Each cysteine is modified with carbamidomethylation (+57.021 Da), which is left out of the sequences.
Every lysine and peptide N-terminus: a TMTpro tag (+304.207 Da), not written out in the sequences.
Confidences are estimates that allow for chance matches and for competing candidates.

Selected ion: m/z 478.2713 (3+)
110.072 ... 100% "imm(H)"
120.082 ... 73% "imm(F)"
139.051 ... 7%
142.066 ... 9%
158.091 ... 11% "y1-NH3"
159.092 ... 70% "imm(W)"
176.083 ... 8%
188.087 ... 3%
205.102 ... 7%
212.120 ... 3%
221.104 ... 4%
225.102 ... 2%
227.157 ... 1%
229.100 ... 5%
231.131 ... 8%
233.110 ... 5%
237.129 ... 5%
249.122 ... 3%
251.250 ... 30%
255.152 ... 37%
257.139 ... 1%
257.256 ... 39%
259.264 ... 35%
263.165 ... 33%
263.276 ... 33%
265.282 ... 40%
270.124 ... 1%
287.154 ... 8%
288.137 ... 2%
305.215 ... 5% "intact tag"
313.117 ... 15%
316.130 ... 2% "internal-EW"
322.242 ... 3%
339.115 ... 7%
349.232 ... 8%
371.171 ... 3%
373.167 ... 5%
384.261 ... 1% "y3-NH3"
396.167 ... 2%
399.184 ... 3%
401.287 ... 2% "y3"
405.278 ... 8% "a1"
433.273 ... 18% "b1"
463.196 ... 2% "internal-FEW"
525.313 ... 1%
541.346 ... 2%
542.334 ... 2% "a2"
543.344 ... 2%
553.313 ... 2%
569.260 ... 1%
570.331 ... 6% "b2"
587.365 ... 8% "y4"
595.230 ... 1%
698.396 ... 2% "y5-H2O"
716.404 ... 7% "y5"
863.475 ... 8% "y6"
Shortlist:
1. QHFEWLLR, very high, 99%
Mods: only the fixed ones | Chemical formula: C62[13C]7H102N16[15N]2O15 | Precursor error: -1.9 ppm | Bonds covered: 5 of 7

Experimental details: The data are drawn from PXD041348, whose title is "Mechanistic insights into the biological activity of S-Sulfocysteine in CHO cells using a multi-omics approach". Sample species: Cricetulus griseus. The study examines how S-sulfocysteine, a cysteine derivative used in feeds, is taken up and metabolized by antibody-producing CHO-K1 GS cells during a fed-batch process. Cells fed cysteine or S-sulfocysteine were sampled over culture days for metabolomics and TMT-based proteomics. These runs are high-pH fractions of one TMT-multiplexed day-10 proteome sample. Sample conditions: run type: fraction series; strain: CHO-K1 GS; material: cells; extract: tryptic peptides, high pH reversed-phase fraction; fraction: fraction 4. The protein sample was treated with trypsin for digestion. The mass spectrometer used for acquisition was timsTOF Pro.